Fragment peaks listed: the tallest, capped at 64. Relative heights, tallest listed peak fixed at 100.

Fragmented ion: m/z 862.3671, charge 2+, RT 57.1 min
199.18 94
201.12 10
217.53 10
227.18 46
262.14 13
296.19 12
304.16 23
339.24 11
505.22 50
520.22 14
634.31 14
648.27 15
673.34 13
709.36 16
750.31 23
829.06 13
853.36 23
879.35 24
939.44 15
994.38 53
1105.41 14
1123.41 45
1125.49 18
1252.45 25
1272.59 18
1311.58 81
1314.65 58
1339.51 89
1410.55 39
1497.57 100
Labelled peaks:
a2: 199.18
LS internal: 201.12
b2: 227.18
y2: 262.14
b3-H2O: 296.19
y5: 505.22
y7: 750.31
p-H2O++: 853.36
y8: 879.35
y9: 994.38
y10-H2O: 1105.41
y10: 1123.41
y11: 1252.45
y12: 1339.51
y13: 1410.55
y14: 1497.57
Assignment: LLSASEEDENMGGEDK
P(correct): 99%
Calculated mass: 1722.7254 Da; Share of listed intensity explained: 68%; Backbone bonds with an ion: 10 of 15; Protein match: Bromodomain and WD repeat-containing protein 3 (BRWD3, Q6RI45); Protein's organism: Homo sapiens; Residues whose order the peaks leave open: N10-M11, G12-E14, D15-K16

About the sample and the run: organism=Homo sapiens. The sample: run type: fraction series; material: cell lysate tryptic digest; method: 2D SCX-RP UHPLC-MS/MS, long gradients; fraction: SCX 10 mM salt step. The proteins underwent trypsin digestion. MS2 fragmentation method: HCD.